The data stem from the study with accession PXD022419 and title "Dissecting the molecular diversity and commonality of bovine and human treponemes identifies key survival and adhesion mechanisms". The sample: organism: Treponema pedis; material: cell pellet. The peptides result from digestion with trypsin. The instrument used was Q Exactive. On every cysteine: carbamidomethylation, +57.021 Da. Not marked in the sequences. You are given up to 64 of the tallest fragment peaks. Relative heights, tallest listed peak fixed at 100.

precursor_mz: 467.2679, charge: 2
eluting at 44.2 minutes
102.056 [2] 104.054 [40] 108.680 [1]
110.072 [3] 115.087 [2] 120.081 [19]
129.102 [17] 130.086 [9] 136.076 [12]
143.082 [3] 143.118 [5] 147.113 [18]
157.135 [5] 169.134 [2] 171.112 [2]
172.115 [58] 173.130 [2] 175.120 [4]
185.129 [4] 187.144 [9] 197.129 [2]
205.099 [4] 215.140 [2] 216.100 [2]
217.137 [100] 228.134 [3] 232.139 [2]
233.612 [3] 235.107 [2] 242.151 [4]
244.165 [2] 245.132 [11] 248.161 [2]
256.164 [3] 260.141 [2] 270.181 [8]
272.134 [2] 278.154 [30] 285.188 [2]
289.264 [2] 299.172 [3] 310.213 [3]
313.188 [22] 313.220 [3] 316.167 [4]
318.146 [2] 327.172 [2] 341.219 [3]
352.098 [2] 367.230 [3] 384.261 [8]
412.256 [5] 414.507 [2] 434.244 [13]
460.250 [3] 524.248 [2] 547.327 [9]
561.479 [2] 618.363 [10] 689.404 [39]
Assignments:
147.113 → y1 +K
278.154 → y2 +M
434.244 → y4 +GV
547.327 → y5 +L
618.363 → y6 +A
689.404 → y7 +A
245.132 → b2 +MI
316.167 → b3 +A
129.102 → y1-H2O
130.086 → y1-NH3
260.141 → y2-H2O
217.137 → a2
115.087 → internal AA-CO
143.082 → internal AA
143.118 → internal LG-CO
157.135 → internal IA-CO
171.112 → internal LG
185.129 → internal IA
242.151 → internal ALG
256.164 → internal IAA
270.181 → internal LGV
313.188 → internal AALG
341.219 → internal ALGV
104.054 → imm M
Proposed sequence: MIAALGVMK, 0.99
Mass error: +2.7 ppm; Intensity explained: 67%; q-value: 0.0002; Source protein: Glycine reductase complex protein GrdC (grdC, S6A7X5); Neutral mass: 932.521 Da